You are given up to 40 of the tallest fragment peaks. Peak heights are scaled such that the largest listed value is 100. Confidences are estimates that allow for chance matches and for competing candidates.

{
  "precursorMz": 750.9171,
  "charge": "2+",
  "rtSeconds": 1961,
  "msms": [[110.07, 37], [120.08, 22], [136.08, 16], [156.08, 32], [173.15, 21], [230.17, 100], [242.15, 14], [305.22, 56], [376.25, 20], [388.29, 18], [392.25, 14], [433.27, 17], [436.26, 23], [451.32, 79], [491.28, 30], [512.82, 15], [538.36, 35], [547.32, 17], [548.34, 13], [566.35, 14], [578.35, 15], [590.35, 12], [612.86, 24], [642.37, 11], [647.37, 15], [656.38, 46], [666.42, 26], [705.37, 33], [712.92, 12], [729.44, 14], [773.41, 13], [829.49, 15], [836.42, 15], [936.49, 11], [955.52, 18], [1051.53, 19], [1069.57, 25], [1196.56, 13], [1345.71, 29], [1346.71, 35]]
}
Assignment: [TMTpro]-ADVDMVDK[TMTpro]
How sure: very strong, 99%
Mods: a TMTpro tag on the N-terminus and a TMTpro tag on K8
Molecular formula: C52[13C]14H111N11[15N]4O21S
Calculated mass: 1499.8151 Da
Bonds covered: 7 of 7
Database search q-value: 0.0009
Marked peaks: 451.32: y1, 305.22: whole tag, 705.37: b4, 491.28: b2, 376.25: b1, 836.42: b5, 566.35: y2, 548.34: y2-H2O, 590.35: b3

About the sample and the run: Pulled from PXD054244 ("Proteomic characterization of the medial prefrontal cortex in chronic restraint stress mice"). Source organism: Mus musculus. Sample conditions: material: medial prefrontal cortex. The peptides come from proteins digested with trypsin. Mass spectrometer used: Orbitrap Fusion Lumos.